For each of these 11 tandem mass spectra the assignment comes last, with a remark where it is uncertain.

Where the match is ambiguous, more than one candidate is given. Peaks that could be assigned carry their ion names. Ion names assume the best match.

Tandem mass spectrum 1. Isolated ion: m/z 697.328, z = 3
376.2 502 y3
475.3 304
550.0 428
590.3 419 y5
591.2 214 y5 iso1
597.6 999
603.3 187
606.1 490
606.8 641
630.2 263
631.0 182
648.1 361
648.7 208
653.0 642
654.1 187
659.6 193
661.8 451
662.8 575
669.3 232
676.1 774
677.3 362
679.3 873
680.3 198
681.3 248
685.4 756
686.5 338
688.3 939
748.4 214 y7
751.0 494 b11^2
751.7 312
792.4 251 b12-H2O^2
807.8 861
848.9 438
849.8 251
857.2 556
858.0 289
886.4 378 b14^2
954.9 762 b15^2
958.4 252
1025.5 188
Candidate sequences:
1. [TMT6plex]-EM[Oxidation]SWIADTYASTIGHY (0.85)

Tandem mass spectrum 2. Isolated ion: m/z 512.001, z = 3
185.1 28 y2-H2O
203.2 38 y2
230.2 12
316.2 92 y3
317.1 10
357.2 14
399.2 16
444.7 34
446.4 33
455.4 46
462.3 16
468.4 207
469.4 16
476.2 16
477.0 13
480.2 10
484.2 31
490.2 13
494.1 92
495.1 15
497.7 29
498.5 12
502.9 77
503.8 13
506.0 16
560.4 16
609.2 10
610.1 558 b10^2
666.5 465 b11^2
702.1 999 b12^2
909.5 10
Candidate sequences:
1. [TMT6plex]-ILGGSVLHLVLAL (0.90)

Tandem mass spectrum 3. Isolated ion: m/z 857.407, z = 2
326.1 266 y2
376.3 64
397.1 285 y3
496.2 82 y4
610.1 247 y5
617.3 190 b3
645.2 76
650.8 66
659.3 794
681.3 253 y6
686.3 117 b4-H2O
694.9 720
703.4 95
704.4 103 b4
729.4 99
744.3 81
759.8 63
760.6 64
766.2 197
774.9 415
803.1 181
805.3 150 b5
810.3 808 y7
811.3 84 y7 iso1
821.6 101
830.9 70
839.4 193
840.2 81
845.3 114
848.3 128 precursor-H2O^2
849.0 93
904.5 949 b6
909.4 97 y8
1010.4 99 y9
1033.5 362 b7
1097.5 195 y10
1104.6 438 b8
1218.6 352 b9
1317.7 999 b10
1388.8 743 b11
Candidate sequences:
1. [TMT6plex]-NSWSTVEANVAC[Carbamidomethyl]F (0.99)

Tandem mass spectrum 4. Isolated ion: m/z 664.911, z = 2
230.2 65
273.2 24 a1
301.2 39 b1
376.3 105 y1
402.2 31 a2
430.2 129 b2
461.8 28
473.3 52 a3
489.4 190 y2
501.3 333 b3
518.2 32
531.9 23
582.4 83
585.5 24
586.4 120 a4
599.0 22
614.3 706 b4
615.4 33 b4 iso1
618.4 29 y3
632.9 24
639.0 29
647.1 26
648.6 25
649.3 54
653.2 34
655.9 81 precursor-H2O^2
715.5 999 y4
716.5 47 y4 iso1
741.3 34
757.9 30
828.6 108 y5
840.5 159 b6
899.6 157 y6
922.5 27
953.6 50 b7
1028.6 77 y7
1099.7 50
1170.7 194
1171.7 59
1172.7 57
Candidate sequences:
1. [TMT6plex]-AEAIPELK[TMT6plex] (0.99)

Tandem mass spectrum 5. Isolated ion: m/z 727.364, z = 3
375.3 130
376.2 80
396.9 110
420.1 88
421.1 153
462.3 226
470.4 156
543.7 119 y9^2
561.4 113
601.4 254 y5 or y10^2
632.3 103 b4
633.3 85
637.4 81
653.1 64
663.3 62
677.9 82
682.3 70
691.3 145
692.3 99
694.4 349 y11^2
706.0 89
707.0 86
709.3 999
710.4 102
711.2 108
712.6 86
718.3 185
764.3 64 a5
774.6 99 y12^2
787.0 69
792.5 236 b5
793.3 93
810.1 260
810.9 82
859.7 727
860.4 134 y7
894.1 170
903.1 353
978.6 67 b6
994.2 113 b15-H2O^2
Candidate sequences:
1. [TMT6plex]-DSLSC[Carbamidomethyl]WDPEMQSLLLR selected as M+1 (0.55)

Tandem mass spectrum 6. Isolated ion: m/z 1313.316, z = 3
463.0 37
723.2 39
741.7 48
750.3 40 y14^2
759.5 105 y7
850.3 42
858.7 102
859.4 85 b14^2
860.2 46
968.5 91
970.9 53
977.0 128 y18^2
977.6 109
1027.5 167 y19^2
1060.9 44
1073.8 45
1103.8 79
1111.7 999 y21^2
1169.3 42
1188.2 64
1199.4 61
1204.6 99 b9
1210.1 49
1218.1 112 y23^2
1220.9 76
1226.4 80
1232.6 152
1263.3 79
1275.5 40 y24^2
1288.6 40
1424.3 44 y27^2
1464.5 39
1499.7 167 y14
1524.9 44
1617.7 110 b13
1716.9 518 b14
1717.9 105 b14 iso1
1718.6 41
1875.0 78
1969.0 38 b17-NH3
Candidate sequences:
1. [TMT6plex]-ATEATSDWLNANNVPATPVAWPSQEGQNPSLSSIR (0.90)

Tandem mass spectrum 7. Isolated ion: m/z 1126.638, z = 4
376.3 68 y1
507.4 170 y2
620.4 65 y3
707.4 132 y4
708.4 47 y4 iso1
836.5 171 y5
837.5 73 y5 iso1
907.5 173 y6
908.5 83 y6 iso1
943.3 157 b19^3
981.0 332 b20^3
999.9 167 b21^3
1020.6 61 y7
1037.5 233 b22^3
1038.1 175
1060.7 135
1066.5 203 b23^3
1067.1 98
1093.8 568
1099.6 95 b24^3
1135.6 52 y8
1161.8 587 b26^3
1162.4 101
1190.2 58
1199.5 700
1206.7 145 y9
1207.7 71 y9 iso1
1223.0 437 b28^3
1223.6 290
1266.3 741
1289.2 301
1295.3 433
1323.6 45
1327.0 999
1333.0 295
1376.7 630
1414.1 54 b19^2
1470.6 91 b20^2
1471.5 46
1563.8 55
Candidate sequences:
1. [TMT6plex]-QVVDSAYEVIK[TMT6plex]LK[TMT6plex]GYTSWAIGLSVADLAESIMK[TMT6plex] selected as M+2 (0.70)
2. [TMT6plex]-Q[Deamidated]VVDSAYEVIK[TMT6plex]LK[TMT6plex]GYTSWAIGLSVADLAESIMK[TMT6plex] selected as M+1 (0.20)
A deamidated peptide is hard to tell from a heavier isotope of the unmodified one.

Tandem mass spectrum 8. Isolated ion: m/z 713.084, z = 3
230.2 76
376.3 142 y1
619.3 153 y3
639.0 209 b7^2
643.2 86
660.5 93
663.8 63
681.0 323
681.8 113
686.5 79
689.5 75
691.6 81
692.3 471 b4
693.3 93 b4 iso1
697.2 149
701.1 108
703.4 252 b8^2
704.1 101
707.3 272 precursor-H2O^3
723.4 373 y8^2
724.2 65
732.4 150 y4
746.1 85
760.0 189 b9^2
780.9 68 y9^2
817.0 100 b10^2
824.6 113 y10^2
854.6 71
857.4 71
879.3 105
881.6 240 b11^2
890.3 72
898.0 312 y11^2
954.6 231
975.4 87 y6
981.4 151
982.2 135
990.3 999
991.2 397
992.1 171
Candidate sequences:
1. [TMT6plex]-LFSDK[TMT6plex]LNEINEK[TMT6plex] (0.99)

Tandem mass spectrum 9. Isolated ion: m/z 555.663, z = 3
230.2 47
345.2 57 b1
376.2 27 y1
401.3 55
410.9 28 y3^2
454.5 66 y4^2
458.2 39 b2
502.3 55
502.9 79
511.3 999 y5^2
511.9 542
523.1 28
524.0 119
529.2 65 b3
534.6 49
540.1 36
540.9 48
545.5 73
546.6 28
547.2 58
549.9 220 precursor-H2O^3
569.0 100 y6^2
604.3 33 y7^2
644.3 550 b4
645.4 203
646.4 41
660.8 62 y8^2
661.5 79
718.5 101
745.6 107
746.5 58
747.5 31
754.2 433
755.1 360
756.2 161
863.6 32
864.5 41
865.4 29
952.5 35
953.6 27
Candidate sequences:
1. [TMT6plex]-DLAN[Deamidated]NSSK[TMT6plex]K[TMT6plex] (0.98)

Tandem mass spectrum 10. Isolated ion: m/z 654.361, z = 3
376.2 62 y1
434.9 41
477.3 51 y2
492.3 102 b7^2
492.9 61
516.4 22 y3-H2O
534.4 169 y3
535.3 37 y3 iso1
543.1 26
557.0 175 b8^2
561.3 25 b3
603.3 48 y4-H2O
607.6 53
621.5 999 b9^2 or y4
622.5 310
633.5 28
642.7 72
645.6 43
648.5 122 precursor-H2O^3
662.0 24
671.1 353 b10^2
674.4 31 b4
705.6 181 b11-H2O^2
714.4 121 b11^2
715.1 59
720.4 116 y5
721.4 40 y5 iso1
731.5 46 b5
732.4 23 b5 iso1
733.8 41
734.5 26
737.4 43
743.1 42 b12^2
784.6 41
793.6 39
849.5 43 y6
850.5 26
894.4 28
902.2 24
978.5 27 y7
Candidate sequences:
1. [TMT6plex]-FIALGHDEEVSGTK[TMT6plex] (0.99)

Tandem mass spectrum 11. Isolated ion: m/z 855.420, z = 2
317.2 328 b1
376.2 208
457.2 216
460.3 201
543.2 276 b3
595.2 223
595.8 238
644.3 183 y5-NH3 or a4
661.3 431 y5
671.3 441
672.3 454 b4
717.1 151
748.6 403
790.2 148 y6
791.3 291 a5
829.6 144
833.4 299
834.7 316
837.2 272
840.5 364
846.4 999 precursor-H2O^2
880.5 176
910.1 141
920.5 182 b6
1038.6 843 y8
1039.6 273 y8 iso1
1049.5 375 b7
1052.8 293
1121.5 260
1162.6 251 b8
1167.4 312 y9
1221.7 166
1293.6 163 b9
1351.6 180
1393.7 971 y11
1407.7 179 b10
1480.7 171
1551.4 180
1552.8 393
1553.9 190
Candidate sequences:
1. [TMT6plex]-SPEEFTEIMNQR (0.99)

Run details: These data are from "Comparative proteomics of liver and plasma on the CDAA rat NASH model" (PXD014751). Organism(s): Rattus norvegicus. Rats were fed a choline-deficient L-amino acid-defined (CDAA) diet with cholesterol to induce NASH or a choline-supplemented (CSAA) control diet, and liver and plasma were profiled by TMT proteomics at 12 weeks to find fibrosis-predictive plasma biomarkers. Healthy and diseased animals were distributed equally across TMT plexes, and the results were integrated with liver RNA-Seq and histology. Recorded for this sample: strain: Han Wistar (RjHan:WI); time: 12 weeks on diet; diet: CDAA and CSAA animals mixed in one TMT plex. Digest: trypsin. Mass spectrometer Orbitrap Fusion Lumos, fragmentation CID. MS2 resolution: low (0.5 m/z tolerance).